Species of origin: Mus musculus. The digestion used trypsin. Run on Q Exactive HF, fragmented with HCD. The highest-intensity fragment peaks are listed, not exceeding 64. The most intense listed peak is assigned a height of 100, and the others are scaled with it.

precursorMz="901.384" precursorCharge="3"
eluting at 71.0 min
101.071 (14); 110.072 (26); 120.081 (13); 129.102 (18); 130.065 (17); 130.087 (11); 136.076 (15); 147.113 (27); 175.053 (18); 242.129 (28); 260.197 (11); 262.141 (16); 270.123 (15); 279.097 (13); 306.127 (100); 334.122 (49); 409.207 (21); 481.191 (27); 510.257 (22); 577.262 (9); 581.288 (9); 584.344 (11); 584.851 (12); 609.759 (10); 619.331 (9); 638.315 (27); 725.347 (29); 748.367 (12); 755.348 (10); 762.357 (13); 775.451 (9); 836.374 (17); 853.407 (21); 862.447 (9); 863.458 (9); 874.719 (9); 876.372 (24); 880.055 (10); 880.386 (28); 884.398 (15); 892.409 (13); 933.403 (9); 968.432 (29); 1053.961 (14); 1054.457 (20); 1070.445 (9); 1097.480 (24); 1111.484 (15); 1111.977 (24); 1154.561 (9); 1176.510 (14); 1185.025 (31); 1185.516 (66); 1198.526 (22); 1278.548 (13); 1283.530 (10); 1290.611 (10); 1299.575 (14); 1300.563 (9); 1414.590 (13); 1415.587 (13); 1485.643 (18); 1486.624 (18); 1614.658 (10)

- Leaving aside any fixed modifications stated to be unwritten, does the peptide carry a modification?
  Yes. Mods: oxidation on M1.

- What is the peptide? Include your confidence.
  M(+15.99)WFDNQIHEADTTEDQSGATFDK
Assignment confidence: 85%
Alternative assignments: MW(+15.99)FDNQIHEADTTEDQSGATFDK, probability 15%

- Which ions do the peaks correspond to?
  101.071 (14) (Imm-Q); 110.072 (26) (Imm-H); 120.081 (13) (Imm-F); 129.102 (18) (y1-H2O); 130.065 (17) (?); 130.087 (11) (y1-NH3); 136.076 (15) (?); 147.113 (27) (y1); 175.053 (18) (?); 242.129 (28) (?); 260.197 (11) (?); 262.141 (16) (y2); 270.123 (15) (b2-CH4SO); 279.097 (13) (?); 306.127 (100) (a2); 334.122 (49) (b2); 409.207 (21) (y3); 481.191 (27) (b3); 510.257 (22) (y4); 577.262 (9) (?); 581.288 (9) (y5); 584.344 (11) (?); 584.851 (12) (?); 609.759 (10) (?); 619.331 (9) (?); 638.315 (27) (y6); 725.347 (29) (y7); 748.367 (12) (?); 755.348 (10) (?); 762.357 (13) (?); 775.451 (9) (?); 836.374 (17) (y8-NH3); 853.407 (21) (y8); 862.447 (9) (?); 863.458 (9) (?); 874.719 (9) (?); 876.372 (24) (y16^2+); 880.055 (10) (prec-CH4SO^3+); 880.386 (28) (prec-CH4SO^3+ 13C); 884.398 (15) (?); 892.409 (13) (?); 933.403 (9) (b7-H2O); 968.432 (29) (y9); 1053.961 (14) (y19^2+); 1054.457 (20) (y19^2+ 13C); 1070.445 (9) (b8-H2O); 1097.480 (24) (y10); 1111.484 (15) (y20^2+); 1111.977 (24) (y20^2+ 13C); 1154.561 (9) (?); 1176.510 (14) (y21-NH3^2+); 1185.025 (31) (y21^2+); 1185.516 (66) (?); 1198.526 (22) (y11); 1278.548 (13) (?); 1283.530 (10) (?); 1290.611 (10) (?); 1299.575 (14) (y12); 1300.563 (9) (?); 1414.590 (13) (y13); 1415.587 (13) (y13 13C); 1485.643 (18) (y14); 1486.624 (18) (b12-H2O); 1614.658 (10) (y15)

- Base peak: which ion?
  mz=306.127; ion=a2; description=the first 2 residues (MW), charge 1+, minus CO

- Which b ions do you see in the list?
  b2 and b3.

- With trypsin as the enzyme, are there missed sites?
  Count: 0.